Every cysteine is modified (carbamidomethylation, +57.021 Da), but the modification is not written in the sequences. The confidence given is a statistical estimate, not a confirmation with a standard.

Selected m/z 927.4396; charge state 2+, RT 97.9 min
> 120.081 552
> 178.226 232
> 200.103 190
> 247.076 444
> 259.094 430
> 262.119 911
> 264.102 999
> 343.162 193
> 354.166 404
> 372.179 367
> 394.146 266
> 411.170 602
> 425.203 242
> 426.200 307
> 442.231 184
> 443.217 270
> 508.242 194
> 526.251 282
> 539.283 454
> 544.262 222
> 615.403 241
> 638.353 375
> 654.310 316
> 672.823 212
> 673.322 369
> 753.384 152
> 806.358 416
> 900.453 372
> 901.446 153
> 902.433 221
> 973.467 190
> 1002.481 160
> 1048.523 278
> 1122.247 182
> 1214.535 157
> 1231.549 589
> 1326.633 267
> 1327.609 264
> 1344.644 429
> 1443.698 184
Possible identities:
#1 EELATFDPVDNIVFNM (99%)
Theoretical neutral mass: 1852.8553 Da
Precursor mass error: +5.0 ppm
Bond coverage: 10 of 15
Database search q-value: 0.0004
Protein: Apolipoprotein M (Apom, Q9Z1R3)
Residues: 58-73
Species: Mus musculus
Neutral mass: 1852.865 Da
Specificity: one end was not made by the enzyme
Interpreted peaks: y2 at 264.10 | int(FN) at 262.12 | y3 at 411.17 | b11 at 1231.55 | F immonium at 120.08 | int(PVDNI) at 539.28 | y2-NH3 at 247.08 | b2 at 259.09 | b12 at 1344.64 | b7 at 806.36 | b3-H2O at 354.17 | int(PVDNIV) at 638.35 | b6-H2O at 673.32 | b3 at 372.18 | int(PVDN) at 426.20 | b5-H2O at 526.25 | y9 at 1048.52 | b4 at 443.22 | b12-H2O at 1326.63 | y3-NH3 at 394.15 | b12-NH3 at 1327.61 | b4-H2O at 425.20 | b5 at 544.26 | int(DNI) at 343.16 | b13 at 1443.70 | int(VDNI) at 442.23 | b9 at 1002.48 | b11-NH3 at 1214.54

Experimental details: Proteolysis was carried out with trypsin. MS instrument: Orbitrap Fusion Lumos | fragmentation: HCD.